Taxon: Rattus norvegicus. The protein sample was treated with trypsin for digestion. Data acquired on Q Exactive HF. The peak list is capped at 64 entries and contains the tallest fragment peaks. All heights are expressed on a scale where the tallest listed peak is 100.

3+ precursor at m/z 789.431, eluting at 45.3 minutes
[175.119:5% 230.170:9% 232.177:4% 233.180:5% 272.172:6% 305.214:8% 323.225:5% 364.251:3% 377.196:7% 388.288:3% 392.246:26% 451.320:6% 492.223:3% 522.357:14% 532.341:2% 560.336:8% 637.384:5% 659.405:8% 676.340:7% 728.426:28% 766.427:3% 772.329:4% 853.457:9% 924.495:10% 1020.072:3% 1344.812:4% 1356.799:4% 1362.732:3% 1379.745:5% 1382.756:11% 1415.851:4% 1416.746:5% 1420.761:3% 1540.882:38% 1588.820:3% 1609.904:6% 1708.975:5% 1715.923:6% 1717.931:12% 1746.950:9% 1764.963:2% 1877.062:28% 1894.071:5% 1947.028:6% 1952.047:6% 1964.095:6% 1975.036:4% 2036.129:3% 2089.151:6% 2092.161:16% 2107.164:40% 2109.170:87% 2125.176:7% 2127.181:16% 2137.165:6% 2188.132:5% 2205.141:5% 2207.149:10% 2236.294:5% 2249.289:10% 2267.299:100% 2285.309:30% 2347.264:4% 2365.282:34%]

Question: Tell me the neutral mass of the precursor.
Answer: Take the m/z, subtract 1.00728, multiply what remains by 3, and you get 2365.271 Da.

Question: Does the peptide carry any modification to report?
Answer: Yes, it has a TMTpro tag on the N-terminus, phosphorylation on S5, a TMTpro tag on K8 and a TMTpro tag on K14.

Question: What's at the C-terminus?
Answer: The residue is lysine (K).

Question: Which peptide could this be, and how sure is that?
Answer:
#1 (tmtpro)-SPAVS(ph)PSK(tmtpro)ASEDAK(tmtpro) 98%

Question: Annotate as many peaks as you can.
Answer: 451.320 y1; 522.357 y2; 637.384 y3; 766.427 y4; 853.457 y5; 924.495 y6; 1356.799 y7; 1540.882 y9; 1975.036 y13; 392.246 b1; 560.336 b3; 659.405 b4; 1609.904 y10-H3PO4; 1708.975 y11-H3PO4; 1877.062 y13-H3PO4; 728.426 b5-H3PO4; 1344.812 b8-H3PO4; 1415.851 b9-H3PO4; 1746.950 b12-H3PO4; 364.251 a1; 532.341 a3; 305.214 tag ion

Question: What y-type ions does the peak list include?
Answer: y1, y2, y3, y4, y5, y6, y7, y9 and y13.

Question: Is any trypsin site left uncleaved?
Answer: 1, on the C-terminal side of K8.

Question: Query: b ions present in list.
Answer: b1, b3 and b4.

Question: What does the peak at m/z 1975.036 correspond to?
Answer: mz=1975.036; ion=y13; description=the last 13 residues (PAVSPSKASEDAK), charge 1+